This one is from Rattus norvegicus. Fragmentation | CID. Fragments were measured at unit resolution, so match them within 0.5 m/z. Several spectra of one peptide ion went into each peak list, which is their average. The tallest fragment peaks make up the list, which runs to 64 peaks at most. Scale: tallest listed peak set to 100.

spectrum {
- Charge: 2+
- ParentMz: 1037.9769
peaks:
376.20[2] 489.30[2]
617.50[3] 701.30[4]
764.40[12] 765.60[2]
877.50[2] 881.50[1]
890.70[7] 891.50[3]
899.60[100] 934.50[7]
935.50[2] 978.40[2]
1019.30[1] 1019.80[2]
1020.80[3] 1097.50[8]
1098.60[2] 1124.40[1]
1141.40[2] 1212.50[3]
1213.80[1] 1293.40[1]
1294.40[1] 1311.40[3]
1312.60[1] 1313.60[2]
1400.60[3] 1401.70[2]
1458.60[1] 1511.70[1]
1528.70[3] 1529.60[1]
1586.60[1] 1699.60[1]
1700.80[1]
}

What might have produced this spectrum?
YNPGDQSTDYGIFQINSR (prob. 0.99)

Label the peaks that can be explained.
y3 (376.20), y4 (489.30), y5 (617.50), y12(2+) (701.30), y6 (764.40), y6+i (765.60), y7 (877.50), y16(2+) (899.60), y8 (934.50), y8+i (935.50), b9 (978.40), y9 (1097.50), y9+i (1098.60), b10-17 (1124.40), b10 (1141.40), y10 (1212.50), b12 (1311.40), b12+i (1312.60), y11 (1313.60), y12 (1400.60), y12+i (1401.70), b13 (1458.60), y13 (1528.70), y13+i (1529.60)

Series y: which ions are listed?
y3, y4, y5, y6, y7, y8, y9, y10, y11, y12, y13 and y16.